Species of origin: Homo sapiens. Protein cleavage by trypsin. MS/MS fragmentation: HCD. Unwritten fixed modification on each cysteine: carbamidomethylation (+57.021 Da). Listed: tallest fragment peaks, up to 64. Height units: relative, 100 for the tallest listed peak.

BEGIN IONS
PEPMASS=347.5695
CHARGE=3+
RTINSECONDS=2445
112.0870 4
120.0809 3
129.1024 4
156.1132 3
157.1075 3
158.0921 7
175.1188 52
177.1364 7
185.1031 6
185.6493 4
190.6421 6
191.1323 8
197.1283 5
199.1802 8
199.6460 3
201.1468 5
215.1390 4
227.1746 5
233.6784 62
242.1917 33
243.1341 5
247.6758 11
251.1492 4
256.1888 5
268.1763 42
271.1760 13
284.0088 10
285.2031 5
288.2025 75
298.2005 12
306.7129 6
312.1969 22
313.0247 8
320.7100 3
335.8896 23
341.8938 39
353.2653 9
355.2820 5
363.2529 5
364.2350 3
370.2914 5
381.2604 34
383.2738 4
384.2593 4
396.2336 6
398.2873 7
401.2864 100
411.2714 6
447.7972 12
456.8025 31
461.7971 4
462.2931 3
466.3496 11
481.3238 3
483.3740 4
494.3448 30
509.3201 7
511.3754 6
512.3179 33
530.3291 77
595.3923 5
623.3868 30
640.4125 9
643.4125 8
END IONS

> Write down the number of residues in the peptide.
Number of residues: 8.

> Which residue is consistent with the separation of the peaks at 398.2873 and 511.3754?
For a gap of 113.0881, the match is leucine or isoleucine (L/I), with residue mass 113.0841.

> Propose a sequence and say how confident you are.
KRLLELLR
Match confidence: near certain

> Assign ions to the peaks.
175.1188 = y_1, 288.2025 = y_2, 401.2864 = y_3, 201.1468 = y_3++, 530.3291 = y_4, 643.4125 = y_5, 456.8025 = y_7++, 285.2031 = b_2, 398.2873 = b_3, 199.6460 = b_3++, 511.3754 = b_4, 256.1888 = b_4++, 640.4125 = b_5, 320.7100 = b_5++, 157.1075 = y_1-H2O, 158.0921 = y_1-NH3, 271.1760 = y_2-NH3, 383.2738 = y_3-H2O, 384.2593 = y_3-NH3, 512.3179 = y_4-H2O, 447.7972 = y_7-H2O++, 268.1763 = b_2-NH3, 381.2604 = b_3-NH3, 190.6421 = b_3-H2O++, 191.1323 = b_3-NH3++, 494.3448 = b_4-NH3, 247.6758 = b_4-NH3++, 623.3868 = b_5-NH3, 312.1969 = b_5-NH3++, 370.2914 = a_3, 483.3740 = a_4, 341.8938 = precursor-NH3+++, 199.1802 = internal LL-CO, 215.1390 = internal LE-CO, 227.1746 = internal LL, 243.1341 = internal LE, 112.0870 = imm R-NH3

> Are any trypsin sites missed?
2 in total, after K1 and R2.

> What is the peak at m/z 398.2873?
m/z: 398.2873 | Ion: b_3 | Description: the first 3 residues (KRL), charge 1+

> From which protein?
Arf-GAP with dual PH domain-containing protein 2 (ADAP2, Q9NPF8), residues 9 to 16.

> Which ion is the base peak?
The m/z 401.2864 peak is y_3, meaning the last 3 residues (LLR), charge 1+.